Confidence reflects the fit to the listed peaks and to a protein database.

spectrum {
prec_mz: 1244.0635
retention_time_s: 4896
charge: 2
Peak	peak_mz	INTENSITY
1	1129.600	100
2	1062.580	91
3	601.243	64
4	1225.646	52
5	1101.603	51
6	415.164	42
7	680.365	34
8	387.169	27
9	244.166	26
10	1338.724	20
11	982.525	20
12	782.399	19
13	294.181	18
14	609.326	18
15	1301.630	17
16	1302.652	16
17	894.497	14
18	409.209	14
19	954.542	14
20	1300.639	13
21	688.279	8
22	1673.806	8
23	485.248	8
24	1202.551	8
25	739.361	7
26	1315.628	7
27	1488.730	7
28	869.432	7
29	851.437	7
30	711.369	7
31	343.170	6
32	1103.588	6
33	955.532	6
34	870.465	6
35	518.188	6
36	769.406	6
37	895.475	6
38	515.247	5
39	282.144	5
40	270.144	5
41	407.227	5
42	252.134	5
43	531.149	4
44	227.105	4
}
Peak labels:
  1062.58 y10
  601.24 b5
  1225.65 y11
  415.16 b4
  680.37 y6
  387.17 a4
  1338.72 y12
  294.18 y2
  609.33 y5
  894.50 y8
  409.21 y3
  688.28 b6
  518.19 internal WSED
  270.14 internal PAT
  252.13 internal PAT-H2O
Candidate peptides: {"C[+39.9949]SAIWSEDGC[+57.0215]IYPATIASIDFK": 0.70}
Measured neutral mass: 2486.112 Da

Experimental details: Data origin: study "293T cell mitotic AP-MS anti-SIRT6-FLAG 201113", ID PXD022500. The sample was obtained from Homo sapiens. Experimental condition: strain: HEK293T; material: cells; treatment: paclitaxel (mitotic arrest); time: mitosis; medium: DMEM with 10% fetal bovine serum; extract: anti-FLAG immunoprecipitation, in-gel digest. Enzyme used for proteolysis: trypsin. Data were collected with HCD fragmentation on Q Exactive HF.